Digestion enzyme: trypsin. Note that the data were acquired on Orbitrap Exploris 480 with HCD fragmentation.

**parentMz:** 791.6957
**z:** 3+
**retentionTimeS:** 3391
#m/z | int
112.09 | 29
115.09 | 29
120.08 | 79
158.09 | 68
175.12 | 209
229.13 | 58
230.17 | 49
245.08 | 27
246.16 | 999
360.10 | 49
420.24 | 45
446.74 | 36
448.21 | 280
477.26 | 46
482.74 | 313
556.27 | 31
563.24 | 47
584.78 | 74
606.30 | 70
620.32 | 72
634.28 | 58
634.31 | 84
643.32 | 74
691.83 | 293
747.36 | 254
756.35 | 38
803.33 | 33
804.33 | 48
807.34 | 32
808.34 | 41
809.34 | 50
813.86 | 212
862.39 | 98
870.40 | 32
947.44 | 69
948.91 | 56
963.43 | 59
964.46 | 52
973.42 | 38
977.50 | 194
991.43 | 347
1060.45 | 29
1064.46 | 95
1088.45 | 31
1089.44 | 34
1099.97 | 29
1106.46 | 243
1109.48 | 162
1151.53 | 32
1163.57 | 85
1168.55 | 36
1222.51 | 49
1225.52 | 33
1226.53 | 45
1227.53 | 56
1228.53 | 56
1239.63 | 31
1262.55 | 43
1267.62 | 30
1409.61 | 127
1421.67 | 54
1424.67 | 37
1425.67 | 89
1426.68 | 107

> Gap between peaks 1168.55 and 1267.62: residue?
A difference of 99.07 is observed; it matches valine (V), residue mass 99.07.

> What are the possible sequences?
[+304.2071]-GDRSEDFGVN[+0.9840]EDLADSDAR (99%)

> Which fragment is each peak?
imm. R-NH3 at 112.09 | imm. F at 120.08 | y1-NH3 at 158.09 | y1 at 175.12 | y2-NH3 at 229.13 | ED internal at 245.08 | y2 at 246.16 | N[+0.9840]ED internal at 360.10 | y4 at 448.21 | b2 at 477.26 | b6++ at 482.74 | b7++ at 556.27 | y5 at 563.24 | b8++ at 584.78 | y6 at 634.28 | b9++ at 634.31 | b10++ at 691.83 | y7 at 747.36 | b11++ at 756.35 | b12++ at 813.86 | y8 at 862.39 | b13++ at 870.40 | b6-NH3 at 947.44 | y17++ at 948.91 | b15++ at 963.43 | b6 at 964.46 | y9-H2O at 973.42 | y9 at 991.43 | b17++ at 1064.46 | y10-H2O at 1088.45 | y10-NH3 at 1089.44 | y10 at 1106.46 | b8-NH3 at 1151.53 | b8 at 1168.55 | a9 at 1239.63 | y12 at 1262.55 | b9 at 1267.62 | y13 at 1409.61